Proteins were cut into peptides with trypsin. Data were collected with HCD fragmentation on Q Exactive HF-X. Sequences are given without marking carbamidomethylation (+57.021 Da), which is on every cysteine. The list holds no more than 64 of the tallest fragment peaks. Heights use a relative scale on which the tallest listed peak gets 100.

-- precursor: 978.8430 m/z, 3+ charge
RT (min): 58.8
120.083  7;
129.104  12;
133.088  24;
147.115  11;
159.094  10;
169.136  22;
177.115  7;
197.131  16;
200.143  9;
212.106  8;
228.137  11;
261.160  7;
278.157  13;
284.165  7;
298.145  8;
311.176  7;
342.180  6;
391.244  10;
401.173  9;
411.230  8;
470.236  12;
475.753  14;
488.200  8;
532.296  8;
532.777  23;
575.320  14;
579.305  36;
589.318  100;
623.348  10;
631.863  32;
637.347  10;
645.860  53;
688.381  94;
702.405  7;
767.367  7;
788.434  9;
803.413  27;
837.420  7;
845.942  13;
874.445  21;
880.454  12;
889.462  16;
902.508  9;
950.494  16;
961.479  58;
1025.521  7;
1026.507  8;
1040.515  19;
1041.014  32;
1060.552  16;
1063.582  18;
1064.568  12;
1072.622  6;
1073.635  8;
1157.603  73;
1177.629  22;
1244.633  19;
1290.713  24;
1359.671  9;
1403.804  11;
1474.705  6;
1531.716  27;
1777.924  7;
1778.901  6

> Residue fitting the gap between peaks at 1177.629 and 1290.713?
Peak-to-peak difference 113.084; matches leucine or isoleucine (L/I), residue mass 113.084.

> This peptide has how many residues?
The peptide is 27 residues long.

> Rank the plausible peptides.
LPNVQNHFINILGDDSPVSADPAEIMK
Match confidence: 0.98

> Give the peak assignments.
147.115 (y1); 278.157 (y2); 391.244 (y3); 688.381 (y6); 874.445 (y8); 961.479 (y9); 1060.552 (y10); 1157.603 (y11); 579.305 (y11++); 1244.633 (y12); 1359.671 (y13); 1474.705 (y14); 1531.716 (y15); 950.494 (b8); 475.753 (b8++); 1063.582 (b9); 532.296 (b9++); 1177.629 (b10); 589.318 (b10++); 1290.713 (b11); 645.860 (b11++); 1403.804 (b12); 702.405 (b12++); 788.434 (b14++); 845.942 (b15++); 1777.924 (b16); 889.462 (b16++); 129.104 (y1-H2O); 637.347 (b11-NH3++); 880.454 (b16-H2O++); 169.136 (int(PV-CO)); 197.131 (int(PV)); 200.143 (int(VQ-CO)); 212.106 (int(PN)); 228.137 (int(VQ)); 284.165 (int(SPV)); 298.145 (int(PAE)); 311.176 (int(PNV)); 342.180 (int(NVQ)); 401.173 (int(LGDD)); 411.230 (int(PAEI)); 120.083 (imm. F)

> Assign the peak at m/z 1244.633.
Peak at m/z 1244.633, assigned y12: the last 12 residues (SPVSADPAEIMK), charge 1+.

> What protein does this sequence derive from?
Tyrosine-protein phosphatase (MX635_02555, A0AAW8R8S7, Carnobacterium divergens), residues 80 to 106 (shared; other genes: 1).